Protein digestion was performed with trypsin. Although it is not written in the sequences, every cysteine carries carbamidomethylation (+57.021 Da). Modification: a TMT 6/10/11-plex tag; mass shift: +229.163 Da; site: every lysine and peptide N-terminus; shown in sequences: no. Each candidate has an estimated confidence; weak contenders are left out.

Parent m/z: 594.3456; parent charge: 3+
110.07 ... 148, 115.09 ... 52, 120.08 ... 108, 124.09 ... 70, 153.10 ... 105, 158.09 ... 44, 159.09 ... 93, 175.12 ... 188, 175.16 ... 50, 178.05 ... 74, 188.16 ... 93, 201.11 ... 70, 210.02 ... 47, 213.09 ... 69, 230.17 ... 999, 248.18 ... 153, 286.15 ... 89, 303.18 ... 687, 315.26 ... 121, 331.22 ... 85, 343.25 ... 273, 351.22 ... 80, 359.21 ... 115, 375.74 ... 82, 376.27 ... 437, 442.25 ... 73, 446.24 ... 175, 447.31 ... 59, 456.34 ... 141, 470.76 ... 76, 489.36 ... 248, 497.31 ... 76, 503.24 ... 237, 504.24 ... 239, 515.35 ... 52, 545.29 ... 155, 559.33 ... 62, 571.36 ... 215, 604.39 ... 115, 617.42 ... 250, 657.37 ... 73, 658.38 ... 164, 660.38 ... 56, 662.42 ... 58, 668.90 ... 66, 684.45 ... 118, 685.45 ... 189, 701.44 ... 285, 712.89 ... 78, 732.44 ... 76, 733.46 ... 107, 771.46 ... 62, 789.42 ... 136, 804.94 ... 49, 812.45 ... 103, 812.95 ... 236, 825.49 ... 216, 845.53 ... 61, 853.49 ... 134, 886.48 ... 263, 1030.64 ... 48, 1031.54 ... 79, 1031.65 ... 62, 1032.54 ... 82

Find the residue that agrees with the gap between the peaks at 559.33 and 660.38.
Gap: 101.05 | Match: threonine (T) | Residue mass: 101.05

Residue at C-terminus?
K, lysine.

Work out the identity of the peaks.
376.27 is y1 +K, 375.74 is y4^2 +AFR, 331.22 is b1 +T, 446.24 is b2 +D, 559.33 is b3 +I, 660.38 is b4 +T, 789.42 is b5 +E, 1031.54 is b7 +LE, 515.35 is y2-NH3, 662.42 is y3-NH3, 733.46 is y4-NH3, 120.08 is imm F, 230.17 is cleaved tag, 1032.54 is b7+i

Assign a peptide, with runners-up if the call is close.
TDITELEAFRK
Match probability: 0.99

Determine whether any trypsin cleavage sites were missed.
Yes: after R10 (1 in all).

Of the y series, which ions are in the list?
y1 and y4.

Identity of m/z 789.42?
m/z 789.42: b5, the first 5 residues (TDITE), charge 1+.

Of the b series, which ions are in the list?
b1, b2, b3, b4, b5 and b7.